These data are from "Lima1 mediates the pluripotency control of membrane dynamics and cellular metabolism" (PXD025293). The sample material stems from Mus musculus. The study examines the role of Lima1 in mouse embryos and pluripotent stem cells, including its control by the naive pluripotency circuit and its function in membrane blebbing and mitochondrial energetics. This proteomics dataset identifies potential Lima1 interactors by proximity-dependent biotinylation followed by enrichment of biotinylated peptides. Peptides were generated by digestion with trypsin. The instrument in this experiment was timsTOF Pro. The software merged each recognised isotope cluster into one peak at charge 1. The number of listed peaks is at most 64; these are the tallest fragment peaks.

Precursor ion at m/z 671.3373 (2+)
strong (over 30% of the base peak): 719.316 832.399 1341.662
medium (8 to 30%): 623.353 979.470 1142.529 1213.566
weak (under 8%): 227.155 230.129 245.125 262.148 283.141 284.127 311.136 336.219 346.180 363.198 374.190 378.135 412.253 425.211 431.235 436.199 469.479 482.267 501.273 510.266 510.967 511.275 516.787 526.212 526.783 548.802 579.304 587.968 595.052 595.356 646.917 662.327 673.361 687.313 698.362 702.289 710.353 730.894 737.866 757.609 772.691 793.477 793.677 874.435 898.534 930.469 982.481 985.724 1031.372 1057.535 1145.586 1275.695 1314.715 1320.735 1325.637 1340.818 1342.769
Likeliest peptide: KAYFLYMYSR
Est. probability: 0.99
Theoretical neutral mass: 1340.6587 Da; Intensity explained: 75%; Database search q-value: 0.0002; Species: Mus musculus; Residues the ladder does not order: Y6-M7, S9-R10
Matched peaks:
262.148 y2
425.211 y3
719.316 y5
832.399 y6
979.470 y7
1142.529 y8
1213.566 y9
363.198 b3
510.266 b4
623.353 b5
245.125 y2-NH3
702.289 y5-NH3
346.180 b3-NH3
595.356 a5
662.327 prec-H2O²⁺
1341.662 prec
283.141 internal YF-CO
311.136 internal YF